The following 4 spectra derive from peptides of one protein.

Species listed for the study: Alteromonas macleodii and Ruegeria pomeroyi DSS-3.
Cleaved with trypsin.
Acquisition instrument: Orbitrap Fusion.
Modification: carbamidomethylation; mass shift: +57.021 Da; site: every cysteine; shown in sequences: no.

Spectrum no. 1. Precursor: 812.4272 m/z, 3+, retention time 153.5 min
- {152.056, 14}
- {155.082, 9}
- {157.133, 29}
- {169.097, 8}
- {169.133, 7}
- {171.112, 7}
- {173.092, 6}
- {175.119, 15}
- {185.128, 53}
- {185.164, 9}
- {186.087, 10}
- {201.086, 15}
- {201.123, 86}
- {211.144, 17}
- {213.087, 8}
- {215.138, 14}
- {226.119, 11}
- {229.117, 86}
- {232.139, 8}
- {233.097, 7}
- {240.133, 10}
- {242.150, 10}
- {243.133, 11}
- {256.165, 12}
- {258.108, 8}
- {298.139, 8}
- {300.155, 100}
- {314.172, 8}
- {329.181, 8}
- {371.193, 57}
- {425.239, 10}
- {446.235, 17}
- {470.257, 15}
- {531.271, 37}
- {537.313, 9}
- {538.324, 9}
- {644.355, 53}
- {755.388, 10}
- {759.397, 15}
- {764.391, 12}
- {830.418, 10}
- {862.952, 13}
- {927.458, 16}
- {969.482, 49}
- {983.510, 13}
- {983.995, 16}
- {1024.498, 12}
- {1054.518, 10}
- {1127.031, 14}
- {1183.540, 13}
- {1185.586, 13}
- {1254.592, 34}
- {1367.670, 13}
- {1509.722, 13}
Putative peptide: DLAAVLETLAALAESHADLPMAGR
Confidence: 99%
Matched peaks: {"b3": 300.155, "b2": 229.117, "a2": 201.123, "b4": 371.193, "LA internal": 185.128, "y6": 644.355, "y5": 531.271, "y12": 1254.592, "LA-CO internal": 157.133, "LP internal": 211.144, "y1": 175.119, "AE internal": 201.086, "b5": 470.257, "TL internal": 215.138, "y19^2": 983.510, "y15": 1509.722, "y13": 1367.670, "y11": 1183.540, "LAA internal": 256.165, "LE internal": 243.133, "y10": 1054.518, "AAV internal": 242.150, "y8": 830.418, "y15^2": 755.388, "y2": 232.139, "y6-NH3^2": 314.172, "AV internal": 171.112, "AE-CO internal": 173.092}

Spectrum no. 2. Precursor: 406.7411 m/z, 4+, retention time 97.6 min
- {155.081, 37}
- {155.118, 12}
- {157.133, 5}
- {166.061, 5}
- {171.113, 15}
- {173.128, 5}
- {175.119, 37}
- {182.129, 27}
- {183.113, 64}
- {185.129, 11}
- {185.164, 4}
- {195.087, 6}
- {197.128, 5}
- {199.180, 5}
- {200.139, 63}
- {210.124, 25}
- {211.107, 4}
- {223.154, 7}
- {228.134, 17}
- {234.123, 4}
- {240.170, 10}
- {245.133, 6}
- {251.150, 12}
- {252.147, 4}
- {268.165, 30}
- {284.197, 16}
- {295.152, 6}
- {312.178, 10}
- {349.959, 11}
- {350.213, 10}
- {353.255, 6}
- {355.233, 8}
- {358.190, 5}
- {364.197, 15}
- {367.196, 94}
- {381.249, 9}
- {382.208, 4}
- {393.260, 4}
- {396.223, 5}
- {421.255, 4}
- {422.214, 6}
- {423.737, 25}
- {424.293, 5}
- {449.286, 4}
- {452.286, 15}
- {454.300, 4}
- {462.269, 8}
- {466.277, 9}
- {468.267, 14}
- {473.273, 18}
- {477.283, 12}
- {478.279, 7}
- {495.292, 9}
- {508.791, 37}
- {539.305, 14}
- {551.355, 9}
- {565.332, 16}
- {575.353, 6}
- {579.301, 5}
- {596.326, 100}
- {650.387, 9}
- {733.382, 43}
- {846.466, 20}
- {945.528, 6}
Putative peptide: QVPGLLAVLHGAGVHR
Confidence: 99%
Matched peaks: {"y6": 596.326, "y7^2": 367.196, "a2": 200.139, "y7": 733.382, "y1": 175.119, "y10^2": 508.791, "PG internal": 155.081, "PGL internal": 268.165, "b2-H2O": 210.124, "y8^2": 423.737, "y8": 846.466, "y9^2": 473.273, "b2": 228.134, "GLL internal": 284.197, "y11^2": 565.332, "PGLLA internal": 452.286, "b4-H2O": 364.197, "GL internal": 171.113, "y5": 539.305, "y4": 468.267, "b5-H2O": 477.283, "LH internal": 251.150, "LA internal": 185.129, "y14^4": 349.959, "y14^4 isotope": 350.213, "y2": 312.178, "y14^3": 466.277, "b5": 495.292, "y13^2": 650.387, "PGLL internal": 381.249, "PGLLAV internal": 551.355, "GLLA internal": 355.233, "LH-CO internal": 223.154, "y2-NH3": 295.152, "HG internal": 195.087, "y9": 945.528, "y7^3": 245.133, "LA-CO internal": 157.133, "VP internal": 197.128, "y6-NH3": 579.301, "b4": 382.208, "b2-NH3": 211.107, "AVLH internal": 421.255}

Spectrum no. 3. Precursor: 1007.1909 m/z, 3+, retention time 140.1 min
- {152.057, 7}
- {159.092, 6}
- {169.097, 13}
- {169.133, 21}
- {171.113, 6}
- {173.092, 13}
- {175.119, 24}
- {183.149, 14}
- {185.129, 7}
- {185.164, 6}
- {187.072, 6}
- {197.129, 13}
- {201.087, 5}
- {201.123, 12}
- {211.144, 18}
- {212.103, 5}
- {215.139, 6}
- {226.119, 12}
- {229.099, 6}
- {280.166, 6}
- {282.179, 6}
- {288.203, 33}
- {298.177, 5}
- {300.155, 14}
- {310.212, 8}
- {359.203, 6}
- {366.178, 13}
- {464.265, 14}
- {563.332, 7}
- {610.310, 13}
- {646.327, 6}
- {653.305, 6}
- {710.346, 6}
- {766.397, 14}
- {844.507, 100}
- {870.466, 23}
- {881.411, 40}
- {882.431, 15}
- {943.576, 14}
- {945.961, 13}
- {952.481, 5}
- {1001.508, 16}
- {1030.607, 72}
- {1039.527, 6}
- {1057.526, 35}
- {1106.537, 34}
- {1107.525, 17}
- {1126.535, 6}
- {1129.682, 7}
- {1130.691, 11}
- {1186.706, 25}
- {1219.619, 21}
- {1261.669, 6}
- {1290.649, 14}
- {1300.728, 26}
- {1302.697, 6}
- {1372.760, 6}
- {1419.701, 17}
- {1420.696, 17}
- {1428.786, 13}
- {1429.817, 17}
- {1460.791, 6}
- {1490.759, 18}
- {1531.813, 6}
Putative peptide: AAMEIHLDPGALAEATGANGVSVPALVAAFR
Confidence: 99%
Matched peaks: {"y8": 844.507, "y10": 1030.607, "b8": 881.411, "b11": 1106.537, "y13": 1300.728, "y12": 1186.706, "y1": 175.119, "b12": 1219.619, "VP-CO internal": 169.133, "b15": 1490.759, "b14 isotope": 1420.696, "b14": 1419.701, "prec-NH3^3": 1001.508, "y4": 464.265, "b13": 1290.649, "y9": 943.576, "b7": 766.397, "VP internal": 197.129, "y15": 1428.786, "AT internal": 173.092, "b12^2": 610.310, "b20^2": 945.961, "PA internal": 169.097, "HLD internal": 366.178, "PGA internal": 226.119, "AL internal": 185.129, "y11": 1129.682, "y5": 563.332, "VA internal": 171.113, "b14^2": 710.346, "b6": 653.305, "AE internal": 201.087}

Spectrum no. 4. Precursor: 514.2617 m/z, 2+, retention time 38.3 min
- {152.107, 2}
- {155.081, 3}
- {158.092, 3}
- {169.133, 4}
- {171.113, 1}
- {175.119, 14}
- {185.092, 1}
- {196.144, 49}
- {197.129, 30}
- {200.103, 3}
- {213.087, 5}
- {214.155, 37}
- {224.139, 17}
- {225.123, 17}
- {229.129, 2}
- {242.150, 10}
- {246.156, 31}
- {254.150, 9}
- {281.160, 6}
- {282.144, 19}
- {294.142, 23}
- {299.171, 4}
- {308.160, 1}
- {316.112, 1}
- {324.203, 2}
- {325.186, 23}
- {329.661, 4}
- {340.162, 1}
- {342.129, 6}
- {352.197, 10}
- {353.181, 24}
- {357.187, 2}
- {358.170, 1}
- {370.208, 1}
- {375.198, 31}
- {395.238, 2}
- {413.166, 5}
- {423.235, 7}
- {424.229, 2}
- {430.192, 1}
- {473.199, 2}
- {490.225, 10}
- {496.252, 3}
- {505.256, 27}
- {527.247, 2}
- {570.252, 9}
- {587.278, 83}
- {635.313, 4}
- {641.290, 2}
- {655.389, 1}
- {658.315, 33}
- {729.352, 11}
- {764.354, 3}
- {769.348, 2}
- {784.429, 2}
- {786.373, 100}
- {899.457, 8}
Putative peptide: QLGAAPDEAR
Confidence: 99%
Matched peaks: {"y8": 786.373, "y5": 587.278, "a2": 214.155, "y6": 658.315, "y3": 375.198, "y2": 246.156, "prec-H2O^2": 505.256, "b4-NH3": 353.181, "y5^2": 294.142, "b3-NH3": 282.144, "b2-NH3": 225.123, "b2-H2O": 224.139, "y1": 175.119, "y7": 729.352, "y4": 490.225, "b4-H2O": 352.197, "b2": 242.150, "y5-NH3": 570.252, "y9": 899.457, "b5-H2O": 423.235, "PDE internal": 342.129, "b3-H2O": 281.160, "PD internal": 213.087, "APDE internal": 413.166, "y6^2": 329.661, "b7-H2O": 635.313, "b3": 299.171, "y1-NH3": 158.092, "GAA internal": 200.103, "b8-H2O": 764.354, "y8-NH3": 769.348, "y3-H2O": 357.187, "y2-NH3": 229.129, "y4-NH3": 473.199, "y6-NH3": 641.290, "b4": 370.208, "LG internal": 171.113, "PD-CO internal": 185.092, "DEA internal": 316.112, "y3-NH3": 358.170}

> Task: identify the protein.
3-carboxy-cis,cis-muconate cycloisomerase (pcaB, Q5LKE9, Ruegeria pomeroyi).

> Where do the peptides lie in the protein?
AAMEIHLDPGALAEATGANGVSVPALVAAFR (61-91), DLAAVLETLAALAESHADLPMAGR (131-154), QVPGLLAVLHGAGVHR (297-312), QLGAAPDEAR (424-433).

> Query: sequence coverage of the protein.
Coverage 18% (81/445 residues).